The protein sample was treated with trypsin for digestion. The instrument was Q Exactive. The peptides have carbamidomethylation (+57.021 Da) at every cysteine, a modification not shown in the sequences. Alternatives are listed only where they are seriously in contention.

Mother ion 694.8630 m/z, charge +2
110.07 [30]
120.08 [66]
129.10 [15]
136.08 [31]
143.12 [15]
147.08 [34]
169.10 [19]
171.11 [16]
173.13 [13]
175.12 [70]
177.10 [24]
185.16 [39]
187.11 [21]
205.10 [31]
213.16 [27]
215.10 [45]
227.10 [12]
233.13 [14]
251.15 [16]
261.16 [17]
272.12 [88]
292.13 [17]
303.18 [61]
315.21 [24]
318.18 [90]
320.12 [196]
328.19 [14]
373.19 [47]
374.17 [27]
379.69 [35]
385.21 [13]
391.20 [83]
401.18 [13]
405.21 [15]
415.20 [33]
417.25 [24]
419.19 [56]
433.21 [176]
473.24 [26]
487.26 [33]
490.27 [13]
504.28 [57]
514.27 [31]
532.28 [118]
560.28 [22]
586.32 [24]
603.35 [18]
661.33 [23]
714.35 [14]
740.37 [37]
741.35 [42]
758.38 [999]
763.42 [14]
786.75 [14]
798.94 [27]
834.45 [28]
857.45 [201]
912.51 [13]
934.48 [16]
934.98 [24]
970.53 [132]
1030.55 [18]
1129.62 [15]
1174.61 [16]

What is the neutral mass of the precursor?
The expression (m/z − 1.00728) × 2 evaluates to 1387.711 Da.

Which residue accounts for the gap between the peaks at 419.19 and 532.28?
The interval measures 113.09 and matches leucine or isoleucine (L/I), residue mass 113.08.

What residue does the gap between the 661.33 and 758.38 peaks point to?
Between the peaks lies a gap of 97.05, matching proline (P), for which the residue mass is 97.05.

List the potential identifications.
VDGFLVPTGAEQR
How sure: 0.99

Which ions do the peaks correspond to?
{"F immonium": 120.08, "y1": 175.12, "internal-GF-CO": 177.10, "internal-LV-CO": 185.16, "a2": 187.11, "internal-GF": 205.10, "internal-LV": 213.16, "b2": 215.10, "internal-FL": 261.16, "b3": 272.12, "y2": 303.18, "internal-GFL": 318.18, "internal-DGF": 320.12, "y7++": 379.69, "a4": 391.20, "b4-H2O": 401.18, "y3-NH3": 415.20, "internal-GFLV": 417.25, "b4": 419.19, "internal-DGFL": 433.21, "a5": 504.28, "b5-H2O": 514.27, "b5": 532.28, "y5": 560.28, "y6": 661.33, "y7-H2O": 740.37, "y7-NH3": 741.35, "y7": 758.38, "y8": 857.45, "y9": 970.53, "y11": 1174.61}

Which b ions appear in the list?
b2, b3, b4 and b5.

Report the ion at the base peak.
The m/z 758.38 peak is y7, meaning the last 7 residues (PTGAEQR), charge 1+.

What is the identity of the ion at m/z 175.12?
The identity of the m/z 175.12 peak is y1: the last residue (R), charge 1+.

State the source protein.
DNA hydrolase (FRAAL3912, Q0RIW0), residues 196 to 208.